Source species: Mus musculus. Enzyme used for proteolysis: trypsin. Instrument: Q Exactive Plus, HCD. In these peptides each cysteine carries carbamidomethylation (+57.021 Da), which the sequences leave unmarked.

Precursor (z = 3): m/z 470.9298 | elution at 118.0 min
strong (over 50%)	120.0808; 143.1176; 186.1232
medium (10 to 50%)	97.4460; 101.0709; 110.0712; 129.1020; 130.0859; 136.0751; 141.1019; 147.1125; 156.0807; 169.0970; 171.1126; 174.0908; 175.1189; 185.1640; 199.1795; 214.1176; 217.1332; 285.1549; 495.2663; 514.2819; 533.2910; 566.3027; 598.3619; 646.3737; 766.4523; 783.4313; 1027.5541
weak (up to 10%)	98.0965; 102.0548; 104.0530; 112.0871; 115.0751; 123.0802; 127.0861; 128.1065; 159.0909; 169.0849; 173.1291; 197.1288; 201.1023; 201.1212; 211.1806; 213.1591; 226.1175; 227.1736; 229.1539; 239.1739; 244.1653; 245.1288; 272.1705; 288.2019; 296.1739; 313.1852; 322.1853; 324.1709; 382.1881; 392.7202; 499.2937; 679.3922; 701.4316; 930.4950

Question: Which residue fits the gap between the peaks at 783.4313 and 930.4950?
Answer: The observed gap, 147.0637, agrees with the residue mass of phenylalanine (F), 147.0684.

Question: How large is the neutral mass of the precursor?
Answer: With 1.00728 as the proton mass, (m/z − 1.00728) × 3 = 1409.768 Da.

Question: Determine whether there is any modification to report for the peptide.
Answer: No, none to report.

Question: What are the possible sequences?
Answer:
* AVNVPFHLALSDK 99%

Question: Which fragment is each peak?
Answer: immonium H = 110.07, immonium F = 120.08, y1-H2O = 129.10, y1-NH3 = 130.09, a2 = 143.12, y1 = 147.11, b2 = 171.11, int(LS-CO) = 173.13, int(VN-CO) = 186.12, int(VP) = 197.13, int(LS) = 201.12, int(VN) = 214.12, int(PF-CO) = 217.13, int(PF) = 245.13, b3 = 285.15, int(VNV) = 313.19, int(HLA) = 322.19, int(PFH) = 382.19, int(PFHL) = 495.27, y9²⁺ = 514.28, y5 = 533.29, int(PFHLA) = 566.30, y6 = 646.37, int(PFHLAL) = 679.39, y7 = 783.43, y8 = 930.50, y9 = 1027.55

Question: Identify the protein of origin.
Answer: Rab3 GTPase-activating protein non-catalytic subunit (Rab3gap2, Q8BMG7), residues 532 to 544.

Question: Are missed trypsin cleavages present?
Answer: Missed cleavages: none.

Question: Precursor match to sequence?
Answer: From the calculated m/z, 470.9295, an error of +0.6 ppm follows.